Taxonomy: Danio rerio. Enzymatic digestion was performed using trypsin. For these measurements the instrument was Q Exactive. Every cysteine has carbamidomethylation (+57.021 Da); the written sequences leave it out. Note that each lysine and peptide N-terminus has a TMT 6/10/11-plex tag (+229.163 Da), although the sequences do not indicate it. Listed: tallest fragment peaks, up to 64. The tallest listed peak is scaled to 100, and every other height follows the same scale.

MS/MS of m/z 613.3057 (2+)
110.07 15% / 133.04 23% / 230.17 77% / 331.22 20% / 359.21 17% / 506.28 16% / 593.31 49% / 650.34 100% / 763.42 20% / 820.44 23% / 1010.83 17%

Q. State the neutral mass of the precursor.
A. Result 1224.597 Da; calc: (m/z − 1.00728) × 2.

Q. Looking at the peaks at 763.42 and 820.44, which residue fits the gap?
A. Taking the difference yields 57.02, in agreement with glycine (G), residue mass 57.02.

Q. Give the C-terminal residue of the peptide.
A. Leucine or isoleucine, i.e. L/I.

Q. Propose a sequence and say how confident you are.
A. EFSGLGNCL
Match confidence: secure, 99%

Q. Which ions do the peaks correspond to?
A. 650.34: b4+, 230.17: intact tag, 593.31: b3+, 133.04: Imm-C(cam), 820.44: b6+, 331.22: a1+, 763.42: b5+, 359.21: b1+, 506.28: b2+